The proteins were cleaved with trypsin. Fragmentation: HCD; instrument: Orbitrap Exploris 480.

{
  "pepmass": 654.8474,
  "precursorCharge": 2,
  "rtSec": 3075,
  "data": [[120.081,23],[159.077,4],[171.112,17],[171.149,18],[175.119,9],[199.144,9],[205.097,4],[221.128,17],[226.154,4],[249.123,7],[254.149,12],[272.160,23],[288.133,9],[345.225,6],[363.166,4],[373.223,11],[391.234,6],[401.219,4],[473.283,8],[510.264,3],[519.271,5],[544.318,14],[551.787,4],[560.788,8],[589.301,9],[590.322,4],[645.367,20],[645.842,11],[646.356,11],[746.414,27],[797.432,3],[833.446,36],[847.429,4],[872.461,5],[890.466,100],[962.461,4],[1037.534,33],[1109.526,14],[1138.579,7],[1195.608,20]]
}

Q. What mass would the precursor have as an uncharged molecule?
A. 1307.680 Da [(m/z − 1.00728) × 2].

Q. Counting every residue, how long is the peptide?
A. It contains 13 residues.

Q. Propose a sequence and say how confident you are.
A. IGTFGSTTAQAVR (confidence 99%)

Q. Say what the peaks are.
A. 890.466 = y9, 833.446 = y8, 1037.534 = y10, 746.414 = y7, 120.081 = imm F, 272.160 = b3, 645.367 = y6, 1195.608 = y12, 171.112 = b2, 221.128 = internal-TF-CO, 544.318 = y5, 254.149 = b3-H2O, 645.842 = prec-H2O²⁺, 589.301 = y12-H2O²⁺, 175.119 = y1, 560.788 = y11-H2O²⁺, 473.283 = y4, 249.123 = internal-TF, 1138.579 = y11, 345.225 = y3, 872.461 = y9-H2O, 519.271 = y10²⁺, 205.097 = internal-FG, 159.077 = internal-GT, 401.219 = b4-H2O, 363.166 = internal-GTFG, 510.264 = y10-H2O²⁺

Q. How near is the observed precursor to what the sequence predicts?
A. Using the theoretical m/z of 654.8490, one obtains an error of -2.4 ppm.